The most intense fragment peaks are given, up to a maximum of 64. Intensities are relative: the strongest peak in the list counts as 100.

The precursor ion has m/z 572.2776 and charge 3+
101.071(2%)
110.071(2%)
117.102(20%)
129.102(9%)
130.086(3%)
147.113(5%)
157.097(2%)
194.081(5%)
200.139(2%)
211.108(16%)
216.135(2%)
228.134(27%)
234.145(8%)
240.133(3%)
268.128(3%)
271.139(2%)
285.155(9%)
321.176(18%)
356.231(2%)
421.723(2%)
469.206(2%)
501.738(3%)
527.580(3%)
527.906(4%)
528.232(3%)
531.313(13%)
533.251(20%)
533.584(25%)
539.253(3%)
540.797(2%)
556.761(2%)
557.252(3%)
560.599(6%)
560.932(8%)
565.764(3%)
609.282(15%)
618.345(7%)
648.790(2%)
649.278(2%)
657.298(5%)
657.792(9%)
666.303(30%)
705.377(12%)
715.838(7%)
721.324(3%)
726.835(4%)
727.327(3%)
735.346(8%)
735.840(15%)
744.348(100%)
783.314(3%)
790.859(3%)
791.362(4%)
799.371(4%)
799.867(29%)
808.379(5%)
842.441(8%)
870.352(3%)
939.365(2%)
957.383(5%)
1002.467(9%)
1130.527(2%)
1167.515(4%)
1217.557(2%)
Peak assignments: imm(Q) 101.071, imm(H) 110.071, y1-H2O 129.102, y1-NH3 130.086, y1 147.113, internal GV 157.097, a2 200.139, b2-NH3 211.108, y2-H2O 216.135, b2 228.134, y2 234.145, b3-NH3 268.128, internal GVN 271.139, b3 285.155, y3 321.176, y8++ 421.723, y9++ 501.738, y5 531.313, y15+++ 539.253, y10-H2O++ 556.761, y10-NH3++ 557.252, y10++ 565.764, y11++ 609.282, y6 618.345, y12-H2O++ 657.298, y12-NH3++ 657.792, y12++ 666.303, y7 705.377, y13++ 715.838, y14-H2O++ 735.346, y14-NH3++ 735.840, y14++ 744.348, y15-H2O++ 799.371, y15-NH3++ 799.867, y15++ 808.379, y8 842.441, y9 1002.467, y10 1130.527, y11 1217.557
Candidate sequences:
- VQGVNSQC(cam)HSSPISSK [secure, 99%]
Modified residues: carbamidomethylation on C8
Chemical formula: C69H115N23O26S
Explained intensity: 74%
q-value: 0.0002
Neutral mass: 1713.811 Da

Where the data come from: Recorded for this sample: run type: standard; material: synthetic tryptic peptide pool. Acquisition: HCD on Orbitrap Fusion ETD. These are synthetic peptides, not a digest.